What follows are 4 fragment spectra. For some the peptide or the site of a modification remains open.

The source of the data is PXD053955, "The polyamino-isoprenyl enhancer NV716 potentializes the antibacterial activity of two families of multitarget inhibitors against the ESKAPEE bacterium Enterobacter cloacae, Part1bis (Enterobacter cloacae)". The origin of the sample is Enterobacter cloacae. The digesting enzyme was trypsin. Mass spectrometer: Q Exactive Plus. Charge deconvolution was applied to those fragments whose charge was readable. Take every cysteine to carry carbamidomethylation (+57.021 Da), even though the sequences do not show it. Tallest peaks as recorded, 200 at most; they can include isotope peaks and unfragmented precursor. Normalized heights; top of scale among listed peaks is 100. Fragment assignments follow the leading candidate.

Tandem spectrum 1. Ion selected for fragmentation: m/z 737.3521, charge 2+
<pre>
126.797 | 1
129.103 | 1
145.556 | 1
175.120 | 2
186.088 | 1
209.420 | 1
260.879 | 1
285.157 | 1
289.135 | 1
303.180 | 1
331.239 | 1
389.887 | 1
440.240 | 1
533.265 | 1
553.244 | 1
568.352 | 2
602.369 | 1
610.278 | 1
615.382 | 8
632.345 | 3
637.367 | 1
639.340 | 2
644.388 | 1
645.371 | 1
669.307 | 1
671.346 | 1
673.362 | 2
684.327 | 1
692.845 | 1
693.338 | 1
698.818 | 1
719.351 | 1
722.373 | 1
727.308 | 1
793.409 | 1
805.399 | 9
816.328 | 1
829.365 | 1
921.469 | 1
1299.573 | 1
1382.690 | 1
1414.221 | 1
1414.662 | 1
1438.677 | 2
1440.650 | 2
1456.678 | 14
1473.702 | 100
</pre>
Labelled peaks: none
Ranked matches: no peptide assigned

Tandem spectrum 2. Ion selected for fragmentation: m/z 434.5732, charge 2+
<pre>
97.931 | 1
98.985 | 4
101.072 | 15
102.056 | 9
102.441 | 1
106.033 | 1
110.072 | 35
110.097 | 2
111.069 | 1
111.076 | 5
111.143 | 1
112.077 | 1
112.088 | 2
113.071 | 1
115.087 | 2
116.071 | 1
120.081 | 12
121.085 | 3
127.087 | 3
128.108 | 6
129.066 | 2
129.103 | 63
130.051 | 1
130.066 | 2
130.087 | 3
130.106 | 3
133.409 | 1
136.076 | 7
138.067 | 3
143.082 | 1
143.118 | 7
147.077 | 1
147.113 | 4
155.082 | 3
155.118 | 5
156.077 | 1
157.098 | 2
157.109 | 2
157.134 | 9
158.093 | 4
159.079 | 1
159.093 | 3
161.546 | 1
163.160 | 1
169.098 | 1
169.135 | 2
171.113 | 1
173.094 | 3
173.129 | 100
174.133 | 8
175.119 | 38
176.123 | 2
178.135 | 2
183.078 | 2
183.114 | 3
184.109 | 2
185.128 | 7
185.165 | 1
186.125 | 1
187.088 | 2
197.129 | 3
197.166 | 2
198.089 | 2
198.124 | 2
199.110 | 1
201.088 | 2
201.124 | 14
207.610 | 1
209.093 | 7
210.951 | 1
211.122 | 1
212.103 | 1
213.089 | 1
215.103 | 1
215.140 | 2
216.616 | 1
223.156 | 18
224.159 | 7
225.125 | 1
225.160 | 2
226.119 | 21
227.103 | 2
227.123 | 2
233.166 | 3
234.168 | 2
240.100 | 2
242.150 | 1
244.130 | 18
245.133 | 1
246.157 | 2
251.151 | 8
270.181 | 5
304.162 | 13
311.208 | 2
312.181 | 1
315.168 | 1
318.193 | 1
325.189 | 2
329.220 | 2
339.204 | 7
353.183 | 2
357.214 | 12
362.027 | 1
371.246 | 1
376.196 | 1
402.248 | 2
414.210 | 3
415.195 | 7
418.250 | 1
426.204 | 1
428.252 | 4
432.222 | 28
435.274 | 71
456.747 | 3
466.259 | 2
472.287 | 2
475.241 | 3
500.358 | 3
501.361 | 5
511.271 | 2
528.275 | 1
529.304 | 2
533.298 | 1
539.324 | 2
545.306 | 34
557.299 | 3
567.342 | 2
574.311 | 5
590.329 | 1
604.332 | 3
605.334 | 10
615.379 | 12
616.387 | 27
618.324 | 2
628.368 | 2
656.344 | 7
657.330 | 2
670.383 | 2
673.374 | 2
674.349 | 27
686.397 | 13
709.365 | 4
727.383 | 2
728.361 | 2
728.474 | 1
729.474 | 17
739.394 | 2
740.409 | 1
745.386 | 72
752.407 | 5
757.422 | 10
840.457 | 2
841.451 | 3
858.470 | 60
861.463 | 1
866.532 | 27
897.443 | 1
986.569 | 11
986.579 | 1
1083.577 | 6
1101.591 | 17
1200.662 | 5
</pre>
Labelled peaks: none
Ranked matches: no reliable match

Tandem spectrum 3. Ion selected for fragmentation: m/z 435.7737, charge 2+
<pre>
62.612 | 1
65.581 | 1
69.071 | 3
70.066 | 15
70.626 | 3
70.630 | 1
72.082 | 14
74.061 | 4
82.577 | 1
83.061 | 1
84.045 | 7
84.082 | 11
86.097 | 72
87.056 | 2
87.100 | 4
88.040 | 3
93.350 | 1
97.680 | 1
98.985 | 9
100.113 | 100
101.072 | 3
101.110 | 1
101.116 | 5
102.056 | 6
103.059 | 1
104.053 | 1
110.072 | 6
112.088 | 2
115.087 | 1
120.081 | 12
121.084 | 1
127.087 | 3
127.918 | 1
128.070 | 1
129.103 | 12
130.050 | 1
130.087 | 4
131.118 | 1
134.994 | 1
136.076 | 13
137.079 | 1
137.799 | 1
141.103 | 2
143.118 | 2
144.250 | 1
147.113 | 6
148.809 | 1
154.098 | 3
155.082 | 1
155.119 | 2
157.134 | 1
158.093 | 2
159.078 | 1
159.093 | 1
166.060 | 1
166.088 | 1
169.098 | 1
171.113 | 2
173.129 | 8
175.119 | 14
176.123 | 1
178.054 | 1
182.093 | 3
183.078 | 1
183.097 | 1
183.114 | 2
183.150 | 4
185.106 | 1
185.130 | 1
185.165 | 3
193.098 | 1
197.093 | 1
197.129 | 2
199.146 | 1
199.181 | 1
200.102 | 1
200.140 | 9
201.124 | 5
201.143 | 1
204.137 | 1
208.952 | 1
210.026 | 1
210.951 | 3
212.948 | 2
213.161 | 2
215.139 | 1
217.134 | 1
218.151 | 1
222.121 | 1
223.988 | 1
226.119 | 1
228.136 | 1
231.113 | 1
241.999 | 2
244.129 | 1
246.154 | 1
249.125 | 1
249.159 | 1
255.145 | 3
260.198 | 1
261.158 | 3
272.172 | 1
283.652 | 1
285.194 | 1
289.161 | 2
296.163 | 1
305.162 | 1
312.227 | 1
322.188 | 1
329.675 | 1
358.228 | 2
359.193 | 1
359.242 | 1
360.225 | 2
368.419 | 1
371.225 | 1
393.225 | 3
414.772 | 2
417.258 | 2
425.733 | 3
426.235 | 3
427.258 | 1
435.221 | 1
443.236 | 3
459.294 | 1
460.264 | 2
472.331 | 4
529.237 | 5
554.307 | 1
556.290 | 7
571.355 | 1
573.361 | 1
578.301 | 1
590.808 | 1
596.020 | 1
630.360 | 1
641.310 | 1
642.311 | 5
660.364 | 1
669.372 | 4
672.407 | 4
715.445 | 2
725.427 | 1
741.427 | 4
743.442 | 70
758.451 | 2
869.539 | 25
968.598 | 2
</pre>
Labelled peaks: none
Ranked matches: none found

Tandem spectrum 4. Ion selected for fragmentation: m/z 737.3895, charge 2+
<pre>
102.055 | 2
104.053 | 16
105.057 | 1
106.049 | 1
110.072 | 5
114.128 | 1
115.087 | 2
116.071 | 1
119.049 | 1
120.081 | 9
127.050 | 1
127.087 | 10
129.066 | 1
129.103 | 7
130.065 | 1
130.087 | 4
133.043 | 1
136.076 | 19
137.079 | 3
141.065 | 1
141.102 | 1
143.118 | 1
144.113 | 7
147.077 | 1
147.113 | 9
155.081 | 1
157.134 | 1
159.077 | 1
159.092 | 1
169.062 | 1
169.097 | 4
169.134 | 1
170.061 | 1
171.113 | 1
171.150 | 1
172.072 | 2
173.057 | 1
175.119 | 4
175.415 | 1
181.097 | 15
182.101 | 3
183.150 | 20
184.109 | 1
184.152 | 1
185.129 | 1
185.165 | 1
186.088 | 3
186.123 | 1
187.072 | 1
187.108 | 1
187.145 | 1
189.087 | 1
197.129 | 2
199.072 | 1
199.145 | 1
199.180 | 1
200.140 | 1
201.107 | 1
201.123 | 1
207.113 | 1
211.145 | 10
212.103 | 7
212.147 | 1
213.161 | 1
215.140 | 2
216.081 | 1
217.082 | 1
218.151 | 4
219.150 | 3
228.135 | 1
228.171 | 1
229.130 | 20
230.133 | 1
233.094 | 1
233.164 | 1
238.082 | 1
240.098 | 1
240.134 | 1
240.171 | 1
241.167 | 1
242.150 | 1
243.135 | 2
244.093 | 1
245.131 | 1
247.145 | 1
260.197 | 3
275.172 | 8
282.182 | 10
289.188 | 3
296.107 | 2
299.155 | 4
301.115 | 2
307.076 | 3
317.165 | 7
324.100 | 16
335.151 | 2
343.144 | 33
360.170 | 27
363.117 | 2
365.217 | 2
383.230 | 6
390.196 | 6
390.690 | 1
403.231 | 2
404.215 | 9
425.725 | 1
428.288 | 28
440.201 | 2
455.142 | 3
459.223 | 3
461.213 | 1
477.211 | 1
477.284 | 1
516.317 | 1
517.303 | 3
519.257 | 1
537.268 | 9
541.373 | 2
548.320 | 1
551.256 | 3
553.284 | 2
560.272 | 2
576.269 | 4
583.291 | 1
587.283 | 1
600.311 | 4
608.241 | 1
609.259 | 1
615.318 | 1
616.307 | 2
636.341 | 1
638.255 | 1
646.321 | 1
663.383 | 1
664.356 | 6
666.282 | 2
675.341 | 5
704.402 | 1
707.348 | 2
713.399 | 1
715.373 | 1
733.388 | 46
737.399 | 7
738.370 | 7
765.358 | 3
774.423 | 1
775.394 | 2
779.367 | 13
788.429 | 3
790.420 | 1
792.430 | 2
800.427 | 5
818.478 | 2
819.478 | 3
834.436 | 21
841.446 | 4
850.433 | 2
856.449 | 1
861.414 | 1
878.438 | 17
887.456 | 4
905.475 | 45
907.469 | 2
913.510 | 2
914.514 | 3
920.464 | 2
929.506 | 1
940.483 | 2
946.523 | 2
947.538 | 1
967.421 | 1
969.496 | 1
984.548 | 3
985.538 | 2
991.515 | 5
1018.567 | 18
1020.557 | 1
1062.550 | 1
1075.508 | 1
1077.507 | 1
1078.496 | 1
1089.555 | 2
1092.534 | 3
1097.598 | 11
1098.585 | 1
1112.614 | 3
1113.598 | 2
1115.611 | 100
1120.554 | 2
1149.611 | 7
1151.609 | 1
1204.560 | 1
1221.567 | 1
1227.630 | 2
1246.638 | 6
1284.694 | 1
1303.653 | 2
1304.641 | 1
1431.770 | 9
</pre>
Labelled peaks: 175.119: y1 | 519.257: y4 | 576.269: y5 | 675.341: y6 | 788.429: y7 | 1112.614: y10 | 1227.630: y11 | 247.145: b2 | 459.223: b4 | 229.130: b2-H2O | 219.150: a2 | 102.055: Imm-E | 120.081: Imm-F | 230.133: b2-H2O iso1
Ranked matches:
#1 FVDPNLLVGNETR (confidence 60%)